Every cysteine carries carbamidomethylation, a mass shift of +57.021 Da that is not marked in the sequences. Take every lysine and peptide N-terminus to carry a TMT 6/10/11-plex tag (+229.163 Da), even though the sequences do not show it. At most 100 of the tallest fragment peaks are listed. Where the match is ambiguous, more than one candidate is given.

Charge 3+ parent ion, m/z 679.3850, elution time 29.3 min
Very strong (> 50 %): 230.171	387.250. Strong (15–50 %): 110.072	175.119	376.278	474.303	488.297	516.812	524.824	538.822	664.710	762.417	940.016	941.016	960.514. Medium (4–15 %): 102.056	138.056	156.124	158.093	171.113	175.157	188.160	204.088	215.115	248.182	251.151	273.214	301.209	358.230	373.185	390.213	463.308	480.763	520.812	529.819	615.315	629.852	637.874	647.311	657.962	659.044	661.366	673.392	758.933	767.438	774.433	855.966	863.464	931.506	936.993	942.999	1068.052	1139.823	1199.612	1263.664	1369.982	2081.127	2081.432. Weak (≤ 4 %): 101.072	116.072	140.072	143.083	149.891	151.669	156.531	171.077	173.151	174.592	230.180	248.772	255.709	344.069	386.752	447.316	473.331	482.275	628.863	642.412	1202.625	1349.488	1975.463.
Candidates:
  KADTTTPTTSAISAGR (confident)
Modifications: only the fixed ones; Mass error: +0.8 ppm; Explained intensity: 50%; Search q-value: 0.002; Precursor neutral mass: 2035.133 Da
Peak annotations:
158.093	y1-NH3
175.119	y1
215.115	y2-NH3
230.171	cleaved tag
373.185	y4-NH3
387.250	b3++
390.213	y4
480.763	y10++
488.297	b5++
529.819	b6-H2O++
538.822	b6++
628.863	b8-H2O++
637.874	b8++
661.366	y7
673.392	prec-H2O+++
762.417	y8
767.438	b11++
863.464	y9
931.506	b15++
960.514	y10
1263.664	y13

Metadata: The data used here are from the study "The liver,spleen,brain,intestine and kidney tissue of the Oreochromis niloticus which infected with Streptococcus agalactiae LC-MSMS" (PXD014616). Taxon: Oreochromis niloticus niloticus. Nile tilapia were infected with a virulent Streptococcus agalactiae strain (HN016) or its attenuated passage-derived strain (YM001), alongside uninfected controls, to study how the pathogen causes acute meningitis. Host tissues were analysed by TMT-labelled quantitative proteomics with high-pH peptide fractionation. The sample: fraction: 5. Digestion enzyme: trypsin. MS/MS on Q Exactive, fragmentation by HCD.